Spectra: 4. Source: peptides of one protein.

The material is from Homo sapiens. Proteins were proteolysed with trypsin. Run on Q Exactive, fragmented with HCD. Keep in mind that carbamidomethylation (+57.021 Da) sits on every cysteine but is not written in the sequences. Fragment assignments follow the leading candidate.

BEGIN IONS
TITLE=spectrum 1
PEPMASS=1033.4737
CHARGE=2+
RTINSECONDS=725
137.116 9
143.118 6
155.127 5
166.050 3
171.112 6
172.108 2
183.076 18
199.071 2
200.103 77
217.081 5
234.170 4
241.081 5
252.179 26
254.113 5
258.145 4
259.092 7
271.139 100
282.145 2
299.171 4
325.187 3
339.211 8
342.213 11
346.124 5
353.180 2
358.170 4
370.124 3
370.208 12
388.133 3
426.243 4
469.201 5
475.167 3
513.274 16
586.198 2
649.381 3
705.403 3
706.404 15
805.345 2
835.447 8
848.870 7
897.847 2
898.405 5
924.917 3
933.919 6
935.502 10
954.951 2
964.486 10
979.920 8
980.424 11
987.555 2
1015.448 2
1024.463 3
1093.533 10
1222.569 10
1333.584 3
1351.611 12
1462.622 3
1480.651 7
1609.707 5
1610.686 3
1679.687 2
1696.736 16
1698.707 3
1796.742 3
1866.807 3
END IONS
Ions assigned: y1-H2O = 137.116 | internal-AV-CO = 143.118 | y1 = 155.127 | internal-AV = 171.112 | a2 = 172.108 | b2-NH3 = 183.076 | internal-SE-H2O = 199.071 | b2 = 200.103 | internal-SE = 217.081 | y2-H2O = 234.170 | internal-EE-H2O = 241.081 | y2 = 252.179 | b3-NH3 = 254.113 | internal-AVS = 258.145 | internal-EE = 259.092 | b3 = 271.139 | internal-QAV = 299.171 | y3 = 339.211 | a4 = 342.213 | internal-SEE = 346.124 | b4-NH3 = 353.180 | internal-EEE-H2O = 370.124 | b4 = 370.208 | internal-EEE = 388.133 | y4 = 426.243 | internal-SEEE = 475.167 | y5 = 513.274 | y6 = 649.381 | y7 = 706.404 | y14++ = 805.345 | y8 = 835.447 | y15++ = 848.870 | y16++ = 898.405 | y17-H2O++ = 924.917 | y17++ = 933.919 | y9 = 964.486 | precursor-H2O++ = 1024.463 | y10 = 1093.533 | y11 = 1222.569 | y12 = 1351.611 | y13 = 1480.651 | y14 = 1609.707 | y15 = 1696.736 | b17-H2O = 1796.742
Hits:
- AQAVSEEEEEEEGK[+8.0142]SSSPK[+8.0142], probability 99%

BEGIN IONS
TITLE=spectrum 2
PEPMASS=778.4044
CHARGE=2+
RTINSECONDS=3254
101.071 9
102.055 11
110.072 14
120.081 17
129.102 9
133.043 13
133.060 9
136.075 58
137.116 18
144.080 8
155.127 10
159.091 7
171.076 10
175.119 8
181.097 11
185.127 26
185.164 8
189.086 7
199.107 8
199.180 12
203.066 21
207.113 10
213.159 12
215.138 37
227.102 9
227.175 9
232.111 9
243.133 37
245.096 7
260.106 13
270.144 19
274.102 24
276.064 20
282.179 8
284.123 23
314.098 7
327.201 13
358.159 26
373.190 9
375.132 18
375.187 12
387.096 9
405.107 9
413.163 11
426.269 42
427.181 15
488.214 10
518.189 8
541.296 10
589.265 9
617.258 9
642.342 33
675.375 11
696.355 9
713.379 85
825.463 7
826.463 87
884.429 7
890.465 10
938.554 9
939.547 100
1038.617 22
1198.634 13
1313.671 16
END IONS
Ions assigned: imm(E) = 102.055 | imm(C(cam)) = 133.043 | y1 = 185.127 | internal-VL-CO = 185.164 | internal-LL-CO = 199.180 | internal-VL = 213.159 | a2 = 215.138 | internal-LL = 227.175 | internal-CV-CO = 232.111 | b2 = 243.133 | internal-CV = 260.106 | internal-DC = 276.064 | y3 = 327.201 | b3 = 358.159 | internal-CVL = 373.190 | internal-DCV = 375.132 | internal-EDC-H2O = 387.096 | internal-EDC = 405.107 | y4 = 426.269 | internal-DCVL = 488.214 | b4 = 518.189 | y5 = 541.296 | a5 = 589.265 | b5 = 617.258 | y6 = 642.342 | y7-NH3 = 696.355 | y7 = 713.379 | y8 = 826.463 | y9 = 939.547 | y10 = 1038.617 | y12 = 1313.671
Hits:
- LEDCVLLATDVAAR[+10.0083], probability 99%

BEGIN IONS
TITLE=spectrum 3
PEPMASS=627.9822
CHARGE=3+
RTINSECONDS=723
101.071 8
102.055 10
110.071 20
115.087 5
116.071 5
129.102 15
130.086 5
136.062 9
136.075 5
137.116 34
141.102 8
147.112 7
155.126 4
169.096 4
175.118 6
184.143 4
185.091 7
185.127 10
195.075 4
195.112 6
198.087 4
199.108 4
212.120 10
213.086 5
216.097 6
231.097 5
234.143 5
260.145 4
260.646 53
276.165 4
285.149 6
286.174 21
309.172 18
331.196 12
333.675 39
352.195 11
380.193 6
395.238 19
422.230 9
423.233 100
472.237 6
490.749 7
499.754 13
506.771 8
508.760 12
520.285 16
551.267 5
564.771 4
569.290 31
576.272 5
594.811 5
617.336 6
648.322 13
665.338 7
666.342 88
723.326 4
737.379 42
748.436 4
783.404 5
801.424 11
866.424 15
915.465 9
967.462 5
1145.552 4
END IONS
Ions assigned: imm(E) = 102.055 | internal-AP-CO = 141.102 | internal-AP = 169.096 | internal-PS = 185.091 | y1 = 185.127 | internal-PP = 195.112 | internal-NT-H2O = 198.087 | y3-H2O++ = 199.108 | b4++ = 212.120 | internal-TE-H2O = 213.086 | internal-NT = 216.097 | internal-TE = 231.097 | b5++ = 260.646 | y5++ = 285.149 | y2 = 286.174 | b6++ = 309.172 | y6++ = 333.675 | b3 = 352.195 | a4 = 395.238 | b4 = 423.233 | y4 = 472.237 | b10-H2O++ = 499.754 | b10++ = 508.760 | b5 = 520.285 | b11-NH3++ = 564.771 | y5 = 569.290 | b6 = 617.336 | y6 = 666.342 | y7 = 737.379 | b8-H2O = 783.404 | b8 = 801.424 | y8 = 866.424 | b9 = 915.465 | y9 = 967.462 | b11 = 1145.552
Hits:
- R[+10.0083]NAAPPPSNTEAPPGETR[+10.0083], probability 99%

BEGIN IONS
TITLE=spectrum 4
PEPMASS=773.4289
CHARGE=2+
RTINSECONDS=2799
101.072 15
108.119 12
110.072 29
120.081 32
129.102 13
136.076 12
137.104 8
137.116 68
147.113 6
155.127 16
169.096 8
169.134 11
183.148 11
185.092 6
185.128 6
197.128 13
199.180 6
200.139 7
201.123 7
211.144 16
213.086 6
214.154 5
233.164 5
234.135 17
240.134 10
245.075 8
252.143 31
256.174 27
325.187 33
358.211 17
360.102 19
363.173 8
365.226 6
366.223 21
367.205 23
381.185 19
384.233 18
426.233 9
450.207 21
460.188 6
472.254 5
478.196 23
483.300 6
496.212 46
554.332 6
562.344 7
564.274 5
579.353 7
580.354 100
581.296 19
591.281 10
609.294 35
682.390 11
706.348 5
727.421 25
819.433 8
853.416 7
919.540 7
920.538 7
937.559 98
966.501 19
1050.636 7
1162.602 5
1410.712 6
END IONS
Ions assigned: imm(Q) = 101.072 | imm(F) = 120.081 | y1-H2O = 137.116 | y1 = 155.127 | internal-PV-CO = 169.134 | internal-IP-CO = 183.148 | internal-PV = 197.128 | internal-IP = 211.144 | b2-H2O = 234.135 | internal-DE = 245.075 | b2 = 252.143 | y2 = 256.174 | internal-PVQ = 325.187 | internal-PLF = 358.211 | internal-DED = 360.102 | b3-H2O = 363.173 | y3-H2O = 366.223 | y3-NH3 = 367.205 | b3 = 381.185 | y3 = 384.233 | internal-PVQT = 426.233 | internal-FPVQ = 472.254 | y4 = 483.300 | b4 = 496.212 | internal-PLFPV = 554.332 | y5-H2O = 562.344 | y5 = 580.354 | b5-H2O = 591.281 | b5 = 609.294 | internal-PLFPVQ = 682.390 | b6 = 706.348 | y6 = 727.421 | b7 = 819.433 | y8-H2O = 919.540 | y8-NH3 = 920.538 | y8 = 937.559 | b8 = 966.501 | y9 = 1050.636
Hits:
- K[+8.0142]DEDIPLFPVQTK[+8.0142], probability 99%

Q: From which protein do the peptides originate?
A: ATP-dependent RNA helicase DDX24 (DDX24, Q9GZR7).

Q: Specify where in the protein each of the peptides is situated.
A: AQAVSEEEEEEEGKSSSPK (78-96), RNAAPPPSNTEAPPGETR (261-278), LEDCVLLATDVAAR (636-649), KDEDIPLFPVQTK (708-720).

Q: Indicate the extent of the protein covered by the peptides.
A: The coverage comes to 64 of 859 residues, or 7%.